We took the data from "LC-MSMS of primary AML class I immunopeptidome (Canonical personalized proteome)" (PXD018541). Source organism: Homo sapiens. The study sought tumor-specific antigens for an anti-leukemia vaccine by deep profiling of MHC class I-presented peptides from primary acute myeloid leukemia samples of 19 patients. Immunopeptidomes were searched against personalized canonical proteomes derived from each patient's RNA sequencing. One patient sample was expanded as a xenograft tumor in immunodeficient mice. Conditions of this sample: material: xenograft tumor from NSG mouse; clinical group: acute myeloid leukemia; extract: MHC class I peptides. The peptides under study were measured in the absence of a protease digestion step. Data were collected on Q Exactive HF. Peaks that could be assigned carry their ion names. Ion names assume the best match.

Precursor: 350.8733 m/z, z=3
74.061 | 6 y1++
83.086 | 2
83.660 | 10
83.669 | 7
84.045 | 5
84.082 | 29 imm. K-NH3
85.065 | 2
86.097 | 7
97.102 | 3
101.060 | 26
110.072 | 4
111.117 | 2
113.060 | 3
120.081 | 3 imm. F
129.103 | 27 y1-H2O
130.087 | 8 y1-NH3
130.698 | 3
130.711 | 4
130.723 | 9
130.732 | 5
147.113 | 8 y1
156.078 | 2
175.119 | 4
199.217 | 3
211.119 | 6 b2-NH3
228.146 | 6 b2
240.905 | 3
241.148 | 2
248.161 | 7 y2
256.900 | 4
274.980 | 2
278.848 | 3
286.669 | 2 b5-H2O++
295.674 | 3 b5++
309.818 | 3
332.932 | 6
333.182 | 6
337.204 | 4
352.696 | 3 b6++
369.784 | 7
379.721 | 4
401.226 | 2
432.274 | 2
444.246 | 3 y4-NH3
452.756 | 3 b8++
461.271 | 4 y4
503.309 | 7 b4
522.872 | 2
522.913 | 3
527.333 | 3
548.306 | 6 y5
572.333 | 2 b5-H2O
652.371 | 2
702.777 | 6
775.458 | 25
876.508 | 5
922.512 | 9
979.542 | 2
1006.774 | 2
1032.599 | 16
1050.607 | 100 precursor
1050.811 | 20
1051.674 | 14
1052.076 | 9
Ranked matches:
  ARFKSNVTK (prob. 99%)
Elemental formula: C46H79N15O13
Cleavages seen: 6 of 8
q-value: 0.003
Species: Homo sapiens
Order not fixed by the main ion series: A1-R2, F3-K4